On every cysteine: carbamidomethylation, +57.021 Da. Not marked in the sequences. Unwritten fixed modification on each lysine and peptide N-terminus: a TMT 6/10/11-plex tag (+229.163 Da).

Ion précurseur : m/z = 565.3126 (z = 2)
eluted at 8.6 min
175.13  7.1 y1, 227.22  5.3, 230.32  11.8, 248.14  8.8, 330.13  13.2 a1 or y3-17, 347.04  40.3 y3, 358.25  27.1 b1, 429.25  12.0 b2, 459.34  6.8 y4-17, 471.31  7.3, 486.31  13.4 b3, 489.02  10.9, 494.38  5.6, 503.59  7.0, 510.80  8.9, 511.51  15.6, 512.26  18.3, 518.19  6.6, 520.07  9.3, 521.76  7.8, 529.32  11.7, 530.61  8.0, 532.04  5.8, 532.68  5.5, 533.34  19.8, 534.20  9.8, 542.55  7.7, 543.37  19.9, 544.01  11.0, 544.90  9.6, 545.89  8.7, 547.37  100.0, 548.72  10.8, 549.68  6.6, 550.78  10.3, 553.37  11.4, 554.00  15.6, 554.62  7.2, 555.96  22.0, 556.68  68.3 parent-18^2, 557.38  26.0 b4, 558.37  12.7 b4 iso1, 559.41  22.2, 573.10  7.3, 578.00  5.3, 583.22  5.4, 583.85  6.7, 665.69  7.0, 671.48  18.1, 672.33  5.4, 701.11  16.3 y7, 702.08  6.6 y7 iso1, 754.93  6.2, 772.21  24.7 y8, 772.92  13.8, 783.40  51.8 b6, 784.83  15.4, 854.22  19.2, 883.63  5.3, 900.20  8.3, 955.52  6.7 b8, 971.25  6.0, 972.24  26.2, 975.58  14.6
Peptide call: QAGAPQ(+0.98)ATR (98%)
Modified residues: deamidation on Q6; Formula: C44[13C]4H81N14[15N]O16; Theoretical neutral mass: 1128.6090 Da; Intensity explained: 35%; Cleavages seen: 6 of 8; Protein match: Synapsin-1 (Syn1, O88935); Protein positions: 557-565; Taxon: Mus musculus; Neutral mass: 1128.611 Da; Stretches of unproven order: P5-Q6, A7-T8

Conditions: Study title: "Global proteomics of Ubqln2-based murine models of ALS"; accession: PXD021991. The study's record names Homo sapiens and Mus musculus. The sample: material: hippocampus; tmt channels: Ubqln2 knockout and wild type littermates mixed; method: TMT10-plex SPS-MS3, Orbitrap Fusion; fraction: 6. Proteolysis was carried out with trypsin. The fragmentation method was CID. Fragment m/z values are accurate only to about 0.5.